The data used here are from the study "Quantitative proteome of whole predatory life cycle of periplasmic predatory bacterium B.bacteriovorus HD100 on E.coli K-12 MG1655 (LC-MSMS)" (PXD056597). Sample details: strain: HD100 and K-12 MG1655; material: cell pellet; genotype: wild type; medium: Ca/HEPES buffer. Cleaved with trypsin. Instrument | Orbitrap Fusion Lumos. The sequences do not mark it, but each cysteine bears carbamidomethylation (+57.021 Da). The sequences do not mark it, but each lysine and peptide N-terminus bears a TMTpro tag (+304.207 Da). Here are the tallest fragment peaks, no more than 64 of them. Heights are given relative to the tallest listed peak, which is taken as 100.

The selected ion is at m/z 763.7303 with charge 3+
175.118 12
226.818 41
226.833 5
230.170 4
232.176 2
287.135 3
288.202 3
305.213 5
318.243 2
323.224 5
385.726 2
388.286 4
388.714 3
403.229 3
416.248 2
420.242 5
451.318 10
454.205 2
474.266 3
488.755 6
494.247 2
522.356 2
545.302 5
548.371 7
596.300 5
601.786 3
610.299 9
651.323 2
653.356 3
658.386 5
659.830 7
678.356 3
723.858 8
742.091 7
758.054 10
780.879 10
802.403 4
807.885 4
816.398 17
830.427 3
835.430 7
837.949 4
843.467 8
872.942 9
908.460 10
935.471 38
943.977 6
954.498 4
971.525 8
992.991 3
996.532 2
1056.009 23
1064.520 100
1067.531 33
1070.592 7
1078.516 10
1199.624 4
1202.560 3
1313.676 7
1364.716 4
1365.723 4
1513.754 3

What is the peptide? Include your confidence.
DAERAENEVQNALAAVER (firm)

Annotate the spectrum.
175.118 [y1] | 287.135 [y2-NH3] | 305.213 [tag ion] | 388.714 [b4++] | 403.229 [y3] | 420.242 [b1] | 474.266 [y4] | 488.755 [b6++] | 545.302 [y5] | 601.786 [b8-NH3++] | 610.299 [b8++] | 651.323 [b9-NH3++] | 658.386 [y6] | 659.830 [b9++] | 723.858 [b10++] | 758.054 [parent-NH3+++] | 780.879 [b11++] | 807.885 [b12-NH3++] | 816.398 [b12++] | 830.427 [b5-NH3] | 835.430 [y15++] | 843.467 [y8] | 872.942 [b13++] | 908.460 [b14++] | 935.471 [y17++] | 943.977 [b15++] | 954.498 [y9-NH3] | 971.525 [y9] | 1070.592 [y10] | 1199.624 [y11] | 1202.560 [b8-NH3] | 1313.676 [y12] | 1513.754 [y14]

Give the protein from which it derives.
Chromosome partition protein Smc (smc, Q6MNS9), residues 746 to 763.

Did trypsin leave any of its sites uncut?
Number missed: 1, directly after R4.

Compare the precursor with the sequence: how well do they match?
Theoretical m/z = 763.7300, thus error = +0.4 ppm.

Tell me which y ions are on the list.
y1, y3, y4, y5, y6, y8, y9, y10, y11, y12, y14, y15 and y17.